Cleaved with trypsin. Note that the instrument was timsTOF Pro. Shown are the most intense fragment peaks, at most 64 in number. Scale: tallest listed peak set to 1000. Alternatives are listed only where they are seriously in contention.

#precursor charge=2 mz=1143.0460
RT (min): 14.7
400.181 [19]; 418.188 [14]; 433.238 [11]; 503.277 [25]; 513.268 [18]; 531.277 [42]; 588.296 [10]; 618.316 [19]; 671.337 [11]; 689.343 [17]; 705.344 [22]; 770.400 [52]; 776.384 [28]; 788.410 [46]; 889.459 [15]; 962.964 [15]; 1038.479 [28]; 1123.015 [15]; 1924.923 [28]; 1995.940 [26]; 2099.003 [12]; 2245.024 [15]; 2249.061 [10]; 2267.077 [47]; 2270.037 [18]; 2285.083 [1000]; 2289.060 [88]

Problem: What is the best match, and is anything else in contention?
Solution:
1. TSTAGIGTVTTEQFDASNAQTGK [0.99]

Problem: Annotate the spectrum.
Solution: 2285.083: p, 770.400: b_9-H2O, 788.410: b_9, 531.277: b_6, 1038.479: y_10, 1924.923: y_19, 776.384: y_8, 1995.940: y_20, 503.277: a_6, 705.344: y_7, 618.316: y_6, 400.181: b_5-H2O, 513.268: b_6-H2O, 689.343: b_8, 962.964: y_19++, 889.459: b_10, 418.188: b_5, 671.337: b_8-H2O, 433.238: y_4, 588.296: b_7